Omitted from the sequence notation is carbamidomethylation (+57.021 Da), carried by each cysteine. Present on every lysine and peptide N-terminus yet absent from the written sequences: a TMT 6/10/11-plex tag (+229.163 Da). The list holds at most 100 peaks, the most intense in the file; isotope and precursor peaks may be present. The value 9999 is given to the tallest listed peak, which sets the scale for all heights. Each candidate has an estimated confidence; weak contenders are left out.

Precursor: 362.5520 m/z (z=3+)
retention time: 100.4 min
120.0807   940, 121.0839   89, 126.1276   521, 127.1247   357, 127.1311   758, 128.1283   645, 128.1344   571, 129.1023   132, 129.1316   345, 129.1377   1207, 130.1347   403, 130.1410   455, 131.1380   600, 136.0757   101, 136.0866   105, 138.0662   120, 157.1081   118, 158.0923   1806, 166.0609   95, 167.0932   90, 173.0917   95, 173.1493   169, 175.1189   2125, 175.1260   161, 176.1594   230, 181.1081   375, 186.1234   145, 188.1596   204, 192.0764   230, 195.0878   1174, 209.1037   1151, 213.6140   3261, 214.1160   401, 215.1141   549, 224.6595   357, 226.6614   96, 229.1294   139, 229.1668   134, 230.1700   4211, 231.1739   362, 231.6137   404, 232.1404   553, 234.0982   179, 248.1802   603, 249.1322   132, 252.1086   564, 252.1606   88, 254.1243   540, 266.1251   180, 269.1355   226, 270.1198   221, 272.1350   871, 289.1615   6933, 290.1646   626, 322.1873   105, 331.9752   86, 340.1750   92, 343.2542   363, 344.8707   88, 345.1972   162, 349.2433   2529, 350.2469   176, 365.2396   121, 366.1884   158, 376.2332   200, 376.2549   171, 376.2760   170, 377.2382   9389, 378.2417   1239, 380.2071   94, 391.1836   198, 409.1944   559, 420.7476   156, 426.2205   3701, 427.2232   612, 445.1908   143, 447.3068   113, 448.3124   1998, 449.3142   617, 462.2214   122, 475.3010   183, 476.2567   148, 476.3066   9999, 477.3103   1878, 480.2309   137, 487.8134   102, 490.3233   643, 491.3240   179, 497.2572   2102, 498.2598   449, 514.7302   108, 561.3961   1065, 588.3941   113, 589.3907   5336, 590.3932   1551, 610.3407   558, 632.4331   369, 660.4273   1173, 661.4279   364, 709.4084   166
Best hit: FVLAHGGR (confidence 0.99)
Mods: only the fixed ones
Calculated mass: 1084.6345 Da
Error: -0.3 ppm
Intensity explained: 90%
Protein: Bifunctional 3'-phosphoadenosine 5'-phosphosulfate synthase 2 (PAPSS2, O95340)
Observed mass: 1084.634 Da
Fragment ions: 120.0807 imm F | 121.0839 imm F M+1 | 126.1276 tag reporter | 127.1247 tag reporter | 127.1311 tag reporter | 128.1283 tag reporter | 128.1344 tag reporter | 129.1316 tag reporter | 129.1377 tag reporter | 130.1347 tag reporter | 130.1410 tag reporter | 131.1380 tag reporter | 157.1081 y1-H2O | 158.0923 y1-NH3 | 167.0932 internal HG-CO | 175.1189 y1 | 181.1081 internal AH-CO | 195.0878 internal HG | 209.1037 internal AH | 213.6140 y4++ | 214.1160 y4++ M+1 | 215.1141 y2-NH3 | 230.1700 intact tag | 231.1739 intact tag M+1 | 232.1404 y2 | 249.1322 y5++ | 252.1086 internal HGG | 266.1251 internal AHG | 272.1350 y3-NH3 | 289.1615 y3 | 290.1646 y3 M+1 | 322.1873 internal LAH | 349.2433 a1 | 350.2469 a1 M+1 | 377.2382 b1 | 378.2417 b1 M+1 | 409.1944 y4-NH3 | 426.2205 y4 | 427.2232 y4 M+1 | 448.3124 a2 | 449.3142 a2 M+1 | 476.3066 b2 | 477.3103 b2 M+1 | 480.2309 y5-NH3 | 497.2572 y5 | 498.2598 y5 M+1 | 561.3961 a3 | 589.3907 b3 | 590.3932 b3 M+1 | 610.3407 y6 | 632.4331 a4 | 660.4273 b4 | 661.4279 b4 M+1 | 709.4084 y7

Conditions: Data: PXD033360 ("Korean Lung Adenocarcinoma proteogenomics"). The sample material stems from Homo sapiens. Experimental condition: material: lung tissue; clinical group: never-smoker lung adenocarcinoma without EGFR or ALK alteration; extract: tryptic peptides, high-pH reversed-phase fraction, global proteome; fraction: 23. The protease here was trypsin. Measured on Q Exactive (HCD).